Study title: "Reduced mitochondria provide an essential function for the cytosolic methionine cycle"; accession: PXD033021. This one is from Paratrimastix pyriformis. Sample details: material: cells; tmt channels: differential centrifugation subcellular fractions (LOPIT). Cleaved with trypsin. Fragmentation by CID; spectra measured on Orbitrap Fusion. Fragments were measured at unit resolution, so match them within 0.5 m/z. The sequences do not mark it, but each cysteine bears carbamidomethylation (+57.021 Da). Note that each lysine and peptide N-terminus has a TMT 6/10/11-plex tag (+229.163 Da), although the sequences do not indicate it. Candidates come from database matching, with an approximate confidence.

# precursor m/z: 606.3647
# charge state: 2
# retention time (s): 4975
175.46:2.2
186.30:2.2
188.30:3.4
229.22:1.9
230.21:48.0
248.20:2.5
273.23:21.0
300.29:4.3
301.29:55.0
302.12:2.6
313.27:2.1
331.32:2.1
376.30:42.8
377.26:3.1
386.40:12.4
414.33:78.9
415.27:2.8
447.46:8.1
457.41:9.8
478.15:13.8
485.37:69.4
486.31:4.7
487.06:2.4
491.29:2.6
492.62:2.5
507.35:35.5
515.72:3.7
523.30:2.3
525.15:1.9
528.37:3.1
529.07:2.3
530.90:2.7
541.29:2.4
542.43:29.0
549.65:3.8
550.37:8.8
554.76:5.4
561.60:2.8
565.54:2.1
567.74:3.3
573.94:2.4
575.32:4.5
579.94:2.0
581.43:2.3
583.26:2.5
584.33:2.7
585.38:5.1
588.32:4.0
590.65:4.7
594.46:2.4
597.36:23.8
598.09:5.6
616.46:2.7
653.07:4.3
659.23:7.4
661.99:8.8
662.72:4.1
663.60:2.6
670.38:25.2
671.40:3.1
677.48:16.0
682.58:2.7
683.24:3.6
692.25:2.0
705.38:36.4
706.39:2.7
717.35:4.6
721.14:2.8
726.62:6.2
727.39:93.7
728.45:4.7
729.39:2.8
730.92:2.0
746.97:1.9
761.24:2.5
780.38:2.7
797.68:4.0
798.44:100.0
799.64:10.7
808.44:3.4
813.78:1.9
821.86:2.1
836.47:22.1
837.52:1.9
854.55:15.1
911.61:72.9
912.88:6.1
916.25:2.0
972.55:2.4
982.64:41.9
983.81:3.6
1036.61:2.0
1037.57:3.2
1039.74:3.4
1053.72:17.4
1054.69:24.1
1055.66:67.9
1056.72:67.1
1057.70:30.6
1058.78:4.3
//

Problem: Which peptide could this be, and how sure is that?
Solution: ALAGYMK
Probability: 0.99

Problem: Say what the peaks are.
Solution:
y1 +K	376.30
y2 +M	507.35
y3 +Y	670.38
y4 +G	727.39
y5 +A	798.44
y6 +L	911.61
b1 +A	301.29
b2 +L	414.33
b3 +A	485.37
b4 +G	542.43
b5 +Y	705.38
b6 +M	836.47
a1	273.23
a2	386.40
a3	457.41
a5	677.48
a6	808.44
precursor-H2O 2+	597.36
y1 M+1	377.26
b2 M+1	415.27
b3 M+1	486.31
y3 M+1	671.40
b5 M+1	706.39
y4 M+1	728.45
y5 M+1	799.64
b6 M+1	837.52

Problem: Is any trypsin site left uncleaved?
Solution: The peptide contains none.

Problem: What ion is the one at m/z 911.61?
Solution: You are looking at y6 at m/z 911.61, which corresponds to the last 6 residues (LAGYMK), charge 1+.